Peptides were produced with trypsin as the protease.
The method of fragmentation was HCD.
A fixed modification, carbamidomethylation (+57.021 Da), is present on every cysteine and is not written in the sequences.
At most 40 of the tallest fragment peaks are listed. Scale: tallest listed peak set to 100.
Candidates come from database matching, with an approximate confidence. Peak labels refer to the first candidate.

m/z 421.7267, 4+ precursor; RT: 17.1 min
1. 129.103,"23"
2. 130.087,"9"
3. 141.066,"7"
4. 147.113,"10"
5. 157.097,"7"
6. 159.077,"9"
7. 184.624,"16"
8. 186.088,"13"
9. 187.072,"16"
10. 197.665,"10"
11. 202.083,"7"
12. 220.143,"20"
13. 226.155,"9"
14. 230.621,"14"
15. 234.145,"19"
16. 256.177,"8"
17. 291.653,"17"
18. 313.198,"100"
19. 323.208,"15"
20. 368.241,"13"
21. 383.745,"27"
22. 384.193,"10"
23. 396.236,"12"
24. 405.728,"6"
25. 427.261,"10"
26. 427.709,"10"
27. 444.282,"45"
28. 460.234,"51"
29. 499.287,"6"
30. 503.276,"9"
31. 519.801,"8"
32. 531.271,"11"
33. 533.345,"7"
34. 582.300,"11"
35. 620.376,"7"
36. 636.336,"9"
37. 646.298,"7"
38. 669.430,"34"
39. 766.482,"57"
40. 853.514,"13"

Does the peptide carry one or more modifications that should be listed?
Yes, it bears oxidation on M4.

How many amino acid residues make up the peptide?
16 residues.

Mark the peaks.
y1 +K (147.11), y2 +S (234.15), y4 +PL (444.28), y6 +PK (669.43), y7 +P (766.48), y7²⁺ (383.75), y8 +S (853.51), y8²⁺ (427.26), y10²⁺ +AN (519.80), b2 +RV (256.18), b3 +G (313.20), b4 +M(+15.99) (460.23), b4²⁺ (230.62), b5 +A (531.27), b6 +D (646.30), y1-H2O (129.10), y1-NH3 (130.09), b4-CH4SO (396.24), b6-CH4SO (582.30), a5 (503.28), precursor-CH4SO⁴⁺ (405.73), internal VG (157.10), internal AD-CO (159.08), internal AN (186.09), internal AD (187.07), internal NS (202.08), internal PK (226.16), internal PPK (323.21), internal PPKPL (533.35), internal PPKPLS (620.38)

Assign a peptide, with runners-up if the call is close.
RVGM(+15.99)ADANSPPKPLSK
ID confidence: 99%

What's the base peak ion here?
m/z 313.198 is labelled b3, which refers to the first 3 residues (RVG), charge 1+.